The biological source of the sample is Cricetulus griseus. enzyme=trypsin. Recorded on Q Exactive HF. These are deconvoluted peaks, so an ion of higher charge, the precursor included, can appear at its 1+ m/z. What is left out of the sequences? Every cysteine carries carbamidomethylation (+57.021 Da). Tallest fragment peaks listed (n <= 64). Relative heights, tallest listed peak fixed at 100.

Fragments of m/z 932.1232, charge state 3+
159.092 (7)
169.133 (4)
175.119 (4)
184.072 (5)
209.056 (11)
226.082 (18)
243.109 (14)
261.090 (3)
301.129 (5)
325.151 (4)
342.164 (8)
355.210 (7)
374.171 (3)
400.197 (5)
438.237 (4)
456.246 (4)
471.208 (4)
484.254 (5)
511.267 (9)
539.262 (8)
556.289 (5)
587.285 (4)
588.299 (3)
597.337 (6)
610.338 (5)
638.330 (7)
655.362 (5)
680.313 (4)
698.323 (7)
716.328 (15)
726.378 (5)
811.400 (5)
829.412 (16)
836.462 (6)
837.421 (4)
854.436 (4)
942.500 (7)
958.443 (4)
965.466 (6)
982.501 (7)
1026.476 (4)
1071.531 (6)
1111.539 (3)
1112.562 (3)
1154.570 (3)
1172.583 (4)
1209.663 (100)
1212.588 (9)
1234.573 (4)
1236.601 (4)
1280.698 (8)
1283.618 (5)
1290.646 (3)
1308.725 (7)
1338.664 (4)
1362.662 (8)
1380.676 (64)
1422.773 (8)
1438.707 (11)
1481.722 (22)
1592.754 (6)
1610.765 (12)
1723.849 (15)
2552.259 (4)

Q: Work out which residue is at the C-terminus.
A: That is lysine (K).

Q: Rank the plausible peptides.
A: NQPGSTLMEILETPATEQQELEHAK
How sure: confident, 99%
Other contenders: none

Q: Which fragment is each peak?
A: 226.082 = b2-NH3 | 243.109 = b2 | 261.090 = ME internal | 355.210 = y3 | 456.246 = PGSTL internal | 484.254 = y4 | 587.285 = PGSTLM internal | 597.337 = y5 | 726.378 = y6 | 837.421 = y7-NH3 | 854.436 = y7 | 958.443 = b9 | 965.466 = y8-NH3 | 982.501 = y8 | 1111.539 = y9 | 1212.588 = y10 | 1283.618 = y11 | 1362.662 = y12-H2O | 1380.676 = y12 | 1481.722 = y13 | 1592.754 = y14-H2O | 1610.765 = y14 | 1723.849 = y15 | 2552.259 = y23

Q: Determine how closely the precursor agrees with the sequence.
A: The error is -0.5 ppm relative to the theoretical m/z of 932.1236.

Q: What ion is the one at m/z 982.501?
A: m/z 982.501 corresponds to y8, i.e. the last 8 residues (QQELEHAK), charge 1+.